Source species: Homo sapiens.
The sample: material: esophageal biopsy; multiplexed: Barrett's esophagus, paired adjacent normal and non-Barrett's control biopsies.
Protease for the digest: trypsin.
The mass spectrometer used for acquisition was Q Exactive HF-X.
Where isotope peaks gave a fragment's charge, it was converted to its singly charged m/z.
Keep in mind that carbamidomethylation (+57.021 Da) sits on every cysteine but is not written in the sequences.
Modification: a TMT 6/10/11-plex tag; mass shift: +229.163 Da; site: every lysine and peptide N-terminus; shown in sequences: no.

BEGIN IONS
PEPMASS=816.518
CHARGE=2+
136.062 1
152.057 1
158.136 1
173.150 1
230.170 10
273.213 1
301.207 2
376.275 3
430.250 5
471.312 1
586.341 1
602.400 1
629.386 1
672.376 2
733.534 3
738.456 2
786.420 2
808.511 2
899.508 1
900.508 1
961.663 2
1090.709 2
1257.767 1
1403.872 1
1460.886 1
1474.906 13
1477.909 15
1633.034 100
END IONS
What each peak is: 376.275 = y(1); 733.534 = y(2); 301.207 = b(1); 430.250 = b(2); 672.376 = b(4); 786.420 = b(5); 899.508 = b(6); 273.213 = a(1); 230.170 = tag ion
Call: AEIENIKK (90%)
Intensity explained: 16%
Protein match: Keratin, type II cytoskeletal 4 (KRT4, P19013)
Residues: 367-374
Residues the ladder does not order: I3-E4